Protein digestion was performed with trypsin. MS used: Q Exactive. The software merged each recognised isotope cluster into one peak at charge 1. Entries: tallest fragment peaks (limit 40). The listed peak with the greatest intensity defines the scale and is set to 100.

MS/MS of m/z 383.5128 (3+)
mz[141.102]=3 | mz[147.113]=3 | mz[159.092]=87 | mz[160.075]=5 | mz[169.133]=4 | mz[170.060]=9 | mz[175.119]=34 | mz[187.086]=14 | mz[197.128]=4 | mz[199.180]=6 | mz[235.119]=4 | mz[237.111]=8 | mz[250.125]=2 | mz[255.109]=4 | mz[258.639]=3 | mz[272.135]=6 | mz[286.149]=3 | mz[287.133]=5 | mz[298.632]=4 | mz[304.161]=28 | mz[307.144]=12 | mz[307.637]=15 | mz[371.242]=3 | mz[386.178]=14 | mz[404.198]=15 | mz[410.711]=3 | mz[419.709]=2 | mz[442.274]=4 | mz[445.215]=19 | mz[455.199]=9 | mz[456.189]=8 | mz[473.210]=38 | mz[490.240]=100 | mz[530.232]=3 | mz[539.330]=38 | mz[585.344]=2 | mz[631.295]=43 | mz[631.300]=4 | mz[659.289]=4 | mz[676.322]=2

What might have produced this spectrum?
DRNSWWER
Probability: 99%

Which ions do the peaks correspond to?
y3 at 490.240; immonium W at 159.092; a5 at 631.295; b4 at 473.210; y1 at 175.119; y2 at 304.161; a4 at 445.215; b3 at 386.178; b4-H2O at 455.199; b4^2 at 237.111; b2 at 272.135; y2-NH3 at 287.133; b2-NH3 at 255.109; b5 at 659.289; y2-H2O at 286.149; y4 at 676.322

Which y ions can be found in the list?
y1, y2, y3 and y4.

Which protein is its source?
WD repeat-containing protein 44 (sym-4, G5EEV4), residues 933 to 940.

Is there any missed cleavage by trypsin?
The number of missed sites is 1: after R2.